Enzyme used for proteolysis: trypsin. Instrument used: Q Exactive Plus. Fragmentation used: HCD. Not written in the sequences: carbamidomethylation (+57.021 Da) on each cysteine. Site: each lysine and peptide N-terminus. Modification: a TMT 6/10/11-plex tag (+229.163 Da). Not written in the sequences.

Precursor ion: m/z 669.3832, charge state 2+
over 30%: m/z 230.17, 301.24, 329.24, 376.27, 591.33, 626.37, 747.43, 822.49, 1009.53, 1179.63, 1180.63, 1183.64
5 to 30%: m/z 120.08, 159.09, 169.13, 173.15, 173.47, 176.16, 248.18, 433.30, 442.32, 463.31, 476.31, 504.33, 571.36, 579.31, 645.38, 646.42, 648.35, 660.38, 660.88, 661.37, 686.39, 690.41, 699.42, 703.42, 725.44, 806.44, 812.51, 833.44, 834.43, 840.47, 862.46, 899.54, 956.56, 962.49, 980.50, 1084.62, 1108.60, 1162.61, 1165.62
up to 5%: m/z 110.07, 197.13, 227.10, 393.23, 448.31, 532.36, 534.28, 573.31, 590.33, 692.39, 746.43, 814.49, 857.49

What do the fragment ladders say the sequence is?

The precursor, m/z 669.3832 with charge state 2+, has neutral mass 1336.752 Da.

Series: y; read from: C-terminus; start: water plus a proton (19.018):
y1 376.27: +357.25 = K(+229.16)
y2 504.33: +128.06 = Q
y3 690.41: +186.08 = W
y4 747.43: +57.02 = G
y5 862.46: +115.03 = D
y6 1009.53: +147.07 = F
Gap between the last y ion and the whole peptide (MH+): 328.23 = V with the terminal +229.16

From the N-terminus, the b series, with one proton (1.007) as its origin:
b1 329.24: +328.23 = V with the terminal +229.16
b2 476.31: +147.07 = F
b3 591.33: +115.02 = D
b4 648.35: +57.02 = G
b5 834.43: +186.08 = W
b6 962.49: +128.06 = Q
From the last b ion to the whole peptide (MH+ - H2O): 357.26 = K(+229.16)

The matched peptide reads VFDGWQK and has a calculated mass of 1336.755 Da.

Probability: 99%
Fragment annotation: 120.08 -> Imm-F; 159.09 -> Imm-W; 230.17 -> tag ion; 301.24 -> a1; 329.24 -> b1; 376.27 -> y1; 448.31 -> a2; 476.31 -> b2; 504.33 -> y2; 591.33 -> b3; 648.35 -> b4; 660.38 -> p-18(2+); 660.88 -> p-17(2+); 690.41 -> y3; 747.43 -> y4; 806.44 -> a5; 834.43 -> b5; 862.46 -> y5; 962.49 -> b6; 1009.53 -> y6
Probable second peptide in the scan: VLEQLSGQTPVYSK/3 at m/z 669.72, with 442.32 -> b2; 463.31 -> y2; 571.36 -> b3; 626.37 -> y3; 699.42 -> b4; 725.44 -> y4; 812.51 -> b5; 822.49 -> y5; 899.54 -> b6; 956.56 -> b7; 1084.62 -> b8